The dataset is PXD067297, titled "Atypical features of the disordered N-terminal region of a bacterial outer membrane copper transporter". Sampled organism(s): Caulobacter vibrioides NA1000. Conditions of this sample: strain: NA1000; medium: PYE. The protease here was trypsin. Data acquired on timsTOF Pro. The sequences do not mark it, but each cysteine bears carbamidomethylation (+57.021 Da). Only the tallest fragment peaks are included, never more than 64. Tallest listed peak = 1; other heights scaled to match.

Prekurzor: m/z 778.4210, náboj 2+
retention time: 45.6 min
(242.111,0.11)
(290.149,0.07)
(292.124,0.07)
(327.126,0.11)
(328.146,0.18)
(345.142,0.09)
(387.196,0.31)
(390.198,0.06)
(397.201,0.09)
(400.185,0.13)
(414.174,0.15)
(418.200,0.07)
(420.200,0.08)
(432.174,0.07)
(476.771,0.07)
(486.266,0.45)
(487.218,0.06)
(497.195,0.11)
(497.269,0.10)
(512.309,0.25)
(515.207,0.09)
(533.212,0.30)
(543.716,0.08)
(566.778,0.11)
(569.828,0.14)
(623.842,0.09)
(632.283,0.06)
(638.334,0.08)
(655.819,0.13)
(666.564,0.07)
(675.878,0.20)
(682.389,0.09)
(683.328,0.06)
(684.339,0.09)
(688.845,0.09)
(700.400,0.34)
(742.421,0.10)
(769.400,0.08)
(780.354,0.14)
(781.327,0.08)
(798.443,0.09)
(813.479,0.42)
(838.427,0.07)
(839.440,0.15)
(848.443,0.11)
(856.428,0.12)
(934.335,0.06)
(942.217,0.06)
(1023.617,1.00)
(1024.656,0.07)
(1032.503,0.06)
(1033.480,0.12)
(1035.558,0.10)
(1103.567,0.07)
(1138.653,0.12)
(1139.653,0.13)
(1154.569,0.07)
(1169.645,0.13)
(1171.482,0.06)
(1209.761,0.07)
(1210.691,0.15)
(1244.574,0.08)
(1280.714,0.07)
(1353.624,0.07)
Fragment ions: y2 +DR (290.149) | y3 +P (387.196) | y4 +V (486.266) | y6 +TL (700.400) | y7 +I (813.479) | y9 +PL (1023.617) | y9(2+) (512.309) | y10 +D (1138.653) | y10(2+) (569.828) | y12 +AA (1280.714) | b5 (418.200) | b6 +D (533.212) | b9 +PLI (856.428) | b12 +TLV (1169.645) | y6-H2O (682.389) | y13-NH3(2+) (675.878) | b5-H2O (400.185) | b6-H2O (515.207) | b9-H2O (838.427) | a5 (390.198) | parent-H2O(2+) (769.400) | int SAAD (345.142) | y10 isotope (1139.653)
Matches:
* TSSAADPLITLVPDR [high]
PTMs: none
Calculated monoisotopic mass: 1554.8253 Da
Matched intensity: 56%
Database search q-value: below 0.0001
Protein match: Cobaltochelatase subunit CobS (CCNA_03115, A0A0H3CCB1)
Protein positions: 7-21
Measured neutral mass: 1554.827 Da
Stretches of unproven order: T1-S3, P7-L8, T10-L11, D14-R15